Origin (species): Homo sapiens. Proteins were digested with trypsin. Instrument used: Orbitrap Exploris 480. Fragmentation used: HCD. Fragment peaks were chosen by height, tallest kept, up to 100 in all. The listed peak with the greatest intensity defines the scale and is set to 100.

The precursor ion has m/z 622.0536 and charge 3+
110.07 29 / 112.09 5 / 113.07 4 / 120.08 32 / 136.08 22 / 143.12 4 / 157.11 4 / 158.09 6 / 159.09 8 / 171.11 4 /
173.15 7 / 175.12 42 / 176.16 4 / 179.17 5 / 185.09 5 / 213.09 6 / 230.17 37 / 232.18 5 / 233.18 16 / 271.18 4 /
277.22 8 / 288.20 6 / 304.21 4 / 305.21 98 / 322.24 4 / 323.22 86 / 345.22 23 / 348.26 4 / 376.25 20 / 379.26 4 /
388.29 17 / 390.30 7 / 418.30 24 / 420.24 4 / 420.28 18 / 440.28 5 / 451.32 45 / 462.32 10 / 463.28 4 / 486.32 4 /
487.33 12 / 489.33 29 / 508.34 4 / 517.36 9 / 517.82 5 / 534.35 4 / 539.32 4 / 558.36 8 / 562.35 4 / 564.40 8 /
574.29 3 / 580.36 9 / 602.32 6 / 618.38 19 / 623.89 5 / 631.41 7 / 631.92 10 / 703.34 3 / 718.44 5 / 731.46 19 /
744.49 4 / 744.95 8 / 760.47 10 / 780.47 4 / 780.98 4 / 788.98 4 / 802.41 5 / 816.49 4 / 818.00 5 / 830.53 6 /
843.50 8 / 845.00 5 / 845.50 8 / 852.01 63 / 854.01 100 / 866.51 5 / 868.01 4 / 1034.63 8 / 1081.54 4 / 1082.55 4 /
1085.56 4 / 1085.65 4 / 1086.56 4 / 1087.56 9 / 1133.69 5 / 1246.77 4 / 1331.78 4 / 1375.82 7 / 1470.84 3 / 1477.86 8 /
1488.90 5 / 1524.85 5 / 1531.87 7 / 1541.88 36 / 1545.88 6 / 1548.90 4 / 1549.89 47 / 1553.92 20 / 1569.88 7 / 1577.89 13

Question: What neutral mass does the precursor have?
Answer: 1863.139 Da, calculated as (m/z − 1.00728) × 3.

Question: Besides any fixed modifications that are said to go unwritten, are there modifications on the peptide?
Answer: Yes, this peptide carries a TMTpro tag on the N-terminus and a TMTpro tag on K6.

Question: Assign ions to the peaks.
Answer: imm R-NH3 112.09, y1-H2O 157.11, y1-NH3 158.09, y1 175.12, y2-NH3 271.18, y2 288.20, tag ion 305.21, y3 345.22, a1 348.26, b1 376.25, b2 489.33, y6++ 517.82, y5 602.32, b3 618.38, y8++ 623.89, b6++ 631.92, b4 731.46, y10++ 744.95, b8++ 760.47, b9-NH3++ 780.47, b9-NH3++ iso1 780.98, b9++ 788.98, b5 830.53, y6 1034.63, y7 1133.69, y8 1246.77, y9 1375.82, y10 1488.90

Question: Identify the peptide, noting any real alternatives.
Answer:
1. [TMTpro]-ALELVK[TMTpro]QEGLR	confident, 99%

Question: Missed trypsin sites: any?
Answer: 1, on the C-terminal side of K6.

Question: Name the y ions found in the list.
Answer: y1, y2, y3, y5, y6, y7, y8, y9 and y10.